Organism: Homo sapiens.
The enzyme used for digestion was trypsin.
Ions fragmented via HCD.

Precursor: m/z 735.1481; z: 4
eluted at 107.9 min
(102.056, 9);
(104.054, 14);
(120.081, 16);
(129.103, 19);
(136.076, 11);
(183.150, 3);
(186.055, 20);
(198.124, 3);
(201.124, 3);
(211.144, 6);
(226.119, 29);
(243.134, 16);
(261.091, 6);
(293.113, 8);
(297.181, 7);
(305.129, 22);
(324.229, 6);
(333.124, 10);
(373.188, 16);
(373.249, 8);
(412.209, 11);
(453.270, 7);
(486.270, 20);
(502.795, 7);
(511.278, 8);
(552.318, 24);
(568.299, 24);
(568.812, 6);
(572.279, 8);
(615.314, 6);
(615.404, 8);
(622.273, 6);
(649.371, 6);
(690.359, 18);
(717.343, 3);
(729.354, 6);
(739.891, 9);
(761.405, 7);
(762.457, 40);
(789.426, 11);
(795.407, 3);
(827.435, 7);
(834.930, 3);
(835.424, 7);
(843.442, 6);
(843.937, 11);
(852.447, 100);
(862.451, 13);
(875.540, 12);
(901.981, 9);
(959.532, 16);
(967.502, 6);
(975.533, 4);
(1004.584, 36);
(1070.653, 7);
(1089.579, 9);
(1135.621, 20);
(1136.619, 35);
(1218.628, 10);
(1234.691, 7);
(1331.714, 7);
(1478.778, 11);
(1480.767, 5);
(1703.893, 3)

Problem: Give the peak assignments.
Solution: 761.405 [y6+]; 862.451 [y7+ +T]; 975.533 [y8+ +L]; 1089.579 [y9+ +N]; 1218.628 [y10+ +E]; 1331.714 [y11+ +L]; 1478.778 [y12+ +F]; 739.891 [y12++]; 1703.893 [y14+ +PQ]; 852.447 [y14++]; 901.981 [y15++ +V]; 967.502 [y16++ +M]; 552.318 [b4+]; 649.371 [b5+ +P]; 762.457 [b6+ +I]; 875.540 [b7+ +I]; 1004.584 [b8+ +E]; 502.795 [b8++]; 1135.621 [b9+ +M]; 1234.691 [b10+ +V]; 129.103 [y1-H2O+]; 795.407 [y13-NH3++]; 843.442 [y14-H2O++]; 843.937 [y14-NH3++]; 183.150 [internal-LP-CO]; 198.124 [internal-PQ-CO]; 211.144 [internal-LP]; 226.119 [internal-PQ]; 243.134 [internal-IE]; 261.091 [internal-EM]; 324.229 [internal-LPI]; 373.188 [internal-PQF]; 453.270 [internal-PIIE]; 486.270 [internal-PQFL]; 615.314 [internal-PQFLE]; 729.354 [internal-PQFLEN]; 102.056 [E immonium]; 104.054 [M immonium]; 120.081 [F immonium]; 136.076 [Y immonium]

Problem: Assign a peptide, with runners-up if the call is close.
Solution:
1) KYFLPIIEMVPQFLENLTDEELKK (prob. 99%)

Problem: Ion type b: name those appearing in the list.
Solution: b4, b5, b6, b7, b8, b9 and b10.

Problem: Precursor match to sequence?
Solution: Error +0.8 ppm vs. calculated m/z 735.1475.